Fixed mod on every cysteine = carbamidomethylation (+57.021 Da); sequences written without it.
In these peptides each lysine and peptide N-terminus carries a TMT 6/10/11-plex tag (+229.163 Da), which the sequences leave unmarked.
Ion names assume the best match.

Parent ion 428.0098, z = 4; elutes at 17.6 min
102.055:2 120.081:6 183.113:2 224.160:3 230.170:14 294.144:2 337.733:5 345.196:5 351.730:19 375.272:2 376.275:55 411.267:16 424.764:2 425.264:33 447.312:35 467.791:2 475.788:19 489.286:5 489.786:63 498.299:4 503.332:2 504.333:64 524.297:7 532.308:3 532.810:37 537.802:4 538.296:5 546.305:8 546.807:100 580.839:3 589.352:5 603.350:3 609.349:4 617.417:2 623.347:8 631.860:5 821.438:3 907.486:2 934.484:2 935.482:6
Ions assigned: 376.275 is y1, 447.312 is y2, 224.160 is y2 2+, 504.333 is y3, 617.417 is y4, 345.196 is b1, 351.730 is b2 2+, 425.264 is b3 2+, 489.786 is b4 2+, 546.807 is b5 2+, 603.350 is b6 2+, 631.860 is b7 2+, 537.802 is b5-H2O 2+, 538.296 is b5-NH3 2+, 623.347 is b7-NH3 2+, 102.055 is E immonium, 120.081 is F immonium, 230.170 is cleaved tag
Sequences that fit:
1. DKFENLGAK, probability 0.99
Modifications: only the fixed ones
Formula: C69[13C]12H132N15[15N]3O21
Calculated monoisotopic mass: 1708.0128 Da
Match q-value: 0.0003
Taxon: Chaetomium thermophilum
Residues the ladder does not order: none

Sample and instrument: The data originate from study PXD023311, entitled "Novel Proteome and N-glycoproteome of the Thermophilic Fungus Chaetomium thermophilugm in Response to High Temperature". The sample analysed here came from Thermochaetoides thermophila. Experimental condition: strain: CGMCC 3.17990; material: mycelium; medium: CCM medium; time: 3 days growth; temperature: 30, 50 and 55 °C mixed in one TMT set; fraction: 8. Peptides were generated by digestion with trypsin. How were the spectra acquired? On Q Exactive Plus, using HCD.